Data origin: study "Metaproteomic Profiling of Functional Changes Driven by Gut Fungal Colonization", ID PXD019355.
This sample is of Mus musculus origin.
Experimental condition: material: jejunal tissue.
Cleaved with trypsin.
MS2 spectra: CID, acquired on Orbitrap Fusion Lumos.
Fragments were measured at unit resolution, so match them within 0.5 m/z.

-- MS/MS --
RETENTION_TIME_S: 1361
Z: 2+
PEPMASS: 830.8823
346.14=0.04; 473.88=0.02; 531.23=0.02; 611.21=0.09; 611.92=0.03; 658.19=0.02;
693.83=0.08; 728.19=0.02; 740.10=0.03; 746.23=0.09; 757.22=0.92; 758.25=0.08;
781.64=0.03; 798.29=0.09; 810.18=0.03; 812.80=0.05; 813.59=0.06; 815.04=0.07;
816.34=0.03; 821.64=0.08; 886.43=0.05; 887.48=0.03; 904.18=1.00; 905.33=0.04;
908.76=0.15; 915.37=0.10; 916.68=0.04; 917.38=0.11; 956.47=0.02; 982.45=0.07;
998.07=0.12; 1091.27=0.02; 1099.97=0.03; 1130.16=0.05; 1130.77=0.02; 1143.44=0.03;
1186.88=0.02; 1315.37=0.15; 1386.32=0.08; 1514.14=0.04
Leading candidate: [TMT6plex]-NEGSESAPEGQAQQ
How sure: 0.90
Competing matches: none found
Elemental formula: C63[13C]4H106N19[15N]O29
Calculated monoisotopic mass: 1659.7539 Da
Intensity explained: 73%
Protein match: Y-box-binding protein 1 (Ybx1, P62960)
Location: 169-182
Species: Mus musculus
Measured neutral mass: 1659.750 Da
Cleavage: one end was not made by the enzyme
Ions assigned: 904.18 b7, 757.22 y7, 1315.37 b11, 915.37 y9, 746.23 b5, 758.25 y7 M+1, 821.64 prec-H2O++, 1386.32 b12, 815.04 b6-H2O, 1130.16 b9, 886.43 b7-H2O, 905.33 b7 M+1, 346.14 y3, 816.34 b6-NH3, 887.48 b7-H2O M+1, 740.10 y7-NH3, 810.18 y8-H2O, 728.19 b5-H2O, 473.88 y4, 531.23 y5